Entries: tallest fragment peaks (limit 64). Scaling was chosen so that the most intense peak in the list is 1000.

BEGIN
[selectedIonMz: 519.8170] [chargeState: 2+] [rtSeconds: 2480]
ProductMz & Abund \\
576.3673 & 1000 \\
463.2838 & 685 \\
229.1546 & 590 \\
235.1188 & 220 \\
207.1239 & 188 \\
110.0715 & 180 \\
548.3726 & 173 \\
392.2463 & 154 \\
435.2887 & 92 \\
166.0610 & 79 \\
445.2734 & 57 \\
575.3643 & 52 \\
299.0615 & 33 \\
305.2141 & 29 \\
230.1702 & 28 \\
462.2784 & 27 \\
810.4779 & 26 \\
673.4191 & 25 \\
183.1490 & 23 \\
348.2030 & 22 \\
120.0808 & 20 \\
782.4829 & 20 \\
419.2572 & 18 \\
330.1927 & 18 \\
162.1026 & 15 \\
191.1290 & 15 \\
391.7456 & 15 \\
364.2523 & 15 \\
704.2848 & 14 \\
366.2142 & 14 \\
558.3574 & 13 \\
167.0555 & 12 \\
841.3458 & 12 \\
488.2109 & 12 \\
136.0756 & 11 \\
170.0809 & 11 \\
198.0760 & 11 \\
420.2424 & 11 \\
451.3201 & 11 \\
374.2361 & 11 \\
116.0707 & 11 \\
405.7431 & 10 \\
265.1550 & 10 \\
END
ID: [TMTpro]-SAIPHPL
Reliability: probable, 90%
Monoisotopic mass: 1037.6194 Da | Explained intensity: 88% | Bonds covered: 5 of 6 | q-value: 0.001 | Neutral mass: 1037.619 Da | Specificity: one end was not made by the enzyme
Peaks accounted for: b3 at 576.3673 | b2 at 463.2838 | y2 at 229.1546 | internal PH at 235.1188 | internal PH-CO at 207.1239 | immonium H at 110.0715 | a3 at 548.3726 | b1 at 392.2463 | a2 at 435.2887 | b2-H2O at 445.2734 | whole tag at 305.2141 | b5 at 810.4779 | b4 at 673.4191 | y3-H2O at 348.2030 | a5 at 782.4829 | a1 at 364.2523 | y3 at 366.2142 | b3-H2O at 558.3574 | b5^2 at 405.7431

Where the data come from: Source organism: Homo sapiens. Recorded for this sample: strain: PC3; fraction: 8. Protease for the digest: trypsin. How were the spectra acquired? On Q Exactive, using HCD.